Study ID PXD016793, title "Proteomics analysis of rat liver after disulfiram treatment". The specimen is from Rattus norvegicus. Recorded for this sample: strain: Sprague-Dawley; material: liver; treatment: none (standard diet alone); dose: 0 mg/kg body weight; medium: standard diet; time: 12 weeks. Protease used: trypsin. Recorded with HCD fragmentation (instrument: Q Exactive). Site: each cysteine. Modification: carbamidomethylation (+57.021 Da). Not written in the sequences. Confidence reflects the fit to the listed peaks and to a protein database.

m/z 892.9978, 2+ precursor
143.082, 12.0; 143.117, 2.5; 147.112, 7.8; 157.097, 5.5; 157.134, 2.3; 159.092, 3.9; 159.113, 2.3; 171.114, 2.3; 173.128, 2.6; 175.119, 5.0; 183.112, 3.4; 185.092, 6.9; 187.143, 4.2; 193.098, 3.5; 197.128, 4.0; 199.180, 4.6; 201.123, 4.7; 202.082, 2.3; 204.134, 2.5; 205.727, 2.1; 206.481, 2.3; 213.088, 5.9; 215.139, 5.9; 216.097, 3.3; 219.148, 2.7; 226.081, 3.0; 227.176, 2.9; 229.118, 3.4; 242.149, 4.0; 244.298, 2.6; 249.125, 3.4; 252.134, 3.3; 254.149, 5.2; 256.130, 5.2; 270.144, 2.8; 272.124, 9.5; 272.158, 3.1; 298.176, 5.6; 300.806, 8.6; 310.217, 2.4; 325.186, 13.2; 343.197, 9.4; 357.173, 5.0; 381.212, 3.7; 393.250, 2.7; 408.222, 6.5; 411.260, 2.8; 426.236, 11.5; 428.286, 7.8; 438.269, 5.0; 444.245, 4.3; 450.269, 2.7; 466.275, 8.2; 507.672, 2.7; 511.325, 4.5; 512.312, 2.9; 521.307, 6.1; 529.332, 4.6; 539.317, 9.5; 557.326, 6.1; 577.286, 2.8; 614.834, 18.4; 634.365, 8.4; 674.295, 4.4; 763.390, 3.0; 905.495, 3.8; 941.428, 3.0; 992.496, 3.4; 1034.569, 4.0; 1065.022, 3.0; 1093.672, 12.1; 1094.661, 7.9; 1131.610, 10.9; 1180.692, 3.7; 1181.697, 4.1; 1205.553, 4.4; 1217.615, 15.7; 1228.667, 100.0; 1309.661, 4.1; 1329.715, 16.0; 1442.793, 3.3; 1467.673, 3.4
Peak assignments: 175.119 y1 | 466.275 y4 | 634.365 y6 | 1034.569 y10 | 1131.610 y11 | 1228.667 y12 | 614.834 y12++ | 1329.715 y13 | 1442.793 y14 | 242.149 b3 | 343.197 b4 | 557.326 b6 | 325.186 b4-H2O | 438.269 b5-H2O | 539.317 b6-H2O | 529.332 a6 | 143.117 int. GL-CO | 171.114 int. GL | 187.143 int. LT-CO | 197.128 int. LT-H2O | 215.139 int. LT | 254.149 int. GLT-H2O | 272.158 int. GLT
Shortlist:
- AGLTLTPPEGTLPAPPPR (very strong)
Elemental formula: C81H133N21O24
Share of listed intensity explained: 48%
Protein match: V-type proton ATPase subunit a (Tcirg1, A0A8I5ZND3)
Taxon: Rattus norvegicus
Observed mass: 1783.981 Da
Residues the ladder does not order: A1-L3, E9-L12, P13-A14